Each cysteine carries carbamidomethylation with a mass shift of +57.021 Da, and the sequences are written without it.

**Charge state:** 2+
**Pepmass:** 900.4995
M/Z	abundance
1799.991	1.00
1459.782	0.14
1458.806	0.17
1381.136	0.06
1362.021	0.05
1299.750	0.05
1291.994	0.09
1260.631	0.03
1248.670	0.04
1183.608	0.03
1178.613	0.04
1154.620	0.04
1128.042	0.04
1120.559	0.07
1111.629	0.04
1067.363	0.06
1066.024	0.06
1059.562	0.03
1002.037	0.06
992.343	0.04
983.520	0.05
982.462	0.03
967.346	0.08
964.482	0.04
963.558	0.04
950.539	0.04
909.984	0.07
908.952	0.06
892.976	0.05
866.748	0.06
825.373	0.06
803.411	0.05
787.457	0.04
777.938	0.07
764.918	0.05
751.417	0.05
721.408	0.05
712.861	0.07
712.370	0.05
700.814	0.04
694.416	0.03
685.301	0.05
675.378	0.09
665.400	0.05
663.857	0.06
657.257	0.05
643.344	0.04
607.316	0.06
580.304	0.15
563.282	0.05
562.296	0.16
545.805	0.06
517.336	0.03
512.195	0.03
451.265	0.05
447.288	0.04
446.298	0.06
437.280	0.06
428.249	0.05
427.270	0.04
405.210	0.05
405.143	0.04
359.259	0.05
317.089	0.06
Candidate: DIIHTIGSLGFEASLVK
Confidence: 0.99
Precursor mass error: +0.9 ppm | Share of listed intensity explained: 43% | Observed mass: 1798.984 Da
Marked peaks: [(359.26, "y3"), (446.30, "y4"), (517.34, "y5"), (963.56, "y9"), (1458.81, "y14"), (580.30, "b5"), (950.54, "b9"), (1154.62, "b11"), (777.94, "y15-NH3^2+"), (562.30, "b5-H2O"), (675.38, "b6-H2O"), (712.37, "b14-H2O^2+"), (1799.99, "p")]

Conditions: The sample originates from Mus musculus. Conditions of this sample: material: sperm from caudal epididymis; time: 8 weeks old; multiplexed genotypes: Tmem232 knockout and wild type. The digest was prepared with trypsin. Spectra from timsTOF Pro. Peaks come from MaxQuant's processed lists, in which most multiply charged fragments are given as 1+.